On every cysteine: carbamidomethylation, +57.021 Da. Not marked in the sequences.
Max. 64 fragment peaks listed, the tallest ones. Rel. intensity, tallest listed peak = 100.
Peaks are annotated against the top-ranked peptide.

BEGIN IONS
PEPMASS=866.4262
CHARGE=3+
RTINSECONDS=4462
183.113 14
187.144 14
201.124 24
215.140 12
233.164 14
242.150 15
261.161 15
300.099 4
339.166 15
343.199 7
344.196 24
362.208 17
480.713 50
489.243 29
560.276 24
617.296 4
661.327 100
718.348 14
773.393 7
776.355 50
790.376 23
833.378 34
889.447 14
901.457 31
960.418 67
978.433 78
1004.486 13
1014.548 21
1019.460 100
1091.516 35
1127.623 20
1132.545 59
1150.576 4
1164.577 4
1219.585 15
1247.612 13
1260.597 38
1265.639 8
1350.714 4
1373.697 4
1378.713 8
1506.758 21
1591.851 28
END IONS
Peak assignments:
| m/z | ion |
|---|---|
| 661.33 | y6 |
| 978.43 | y8 |
| 960.42 | y8-H2O |
| 776.36 | y7 |
| 480.71 | y8-H2O(2+) |
| 1091.52 | y9 |
| 489.24 | y4 |
| 344.20 | internal LFT-H2O |
| 560.28 | y5 |
| 201.12 | a2 |
| 1506.76 | b12 |
| 362.21 | internal LFT |
| 339.17 | b3-H2O |
| 242.15 | internal LQ |
| 1219.59 | y10 |
| 261.16 | internal LF |
| 233.16 | internal LF-CO |
| 187.14 | internal TL-CO |
| 1247.61 | b10-H2O |
| 215.14 | internal TL |
| 1378.71 | b11 |
| 1265.64 | b10 |
| 343.20 | internal TLQ |
| 1350.71 | a11 |
| 1164.58 | b9 |
Candidate: EVQFEDRLFTLQIW[Oxidation]DTAGQER
Confidence: uncertain, 40%
Precursor neutral mass: 2596.257 Da

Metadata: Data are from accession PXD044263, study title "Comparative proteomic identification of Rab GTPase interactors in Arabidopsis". The sample was sourced from Arabidopsis thaliana. Experimental condition: strain: Col-0; material: roots; treatment: naphthyl acetic acid; dose: 5 µM; time: 3 days after treatment (17 days growth); medium: 0.3x Murashige and Skoog, 1% sucrose, liquid; extract: anti-GFP co-immunoprecipitation of crosslinked microsomes. Proteins were cut into peptides with trypsin. MS used: Q Exactive.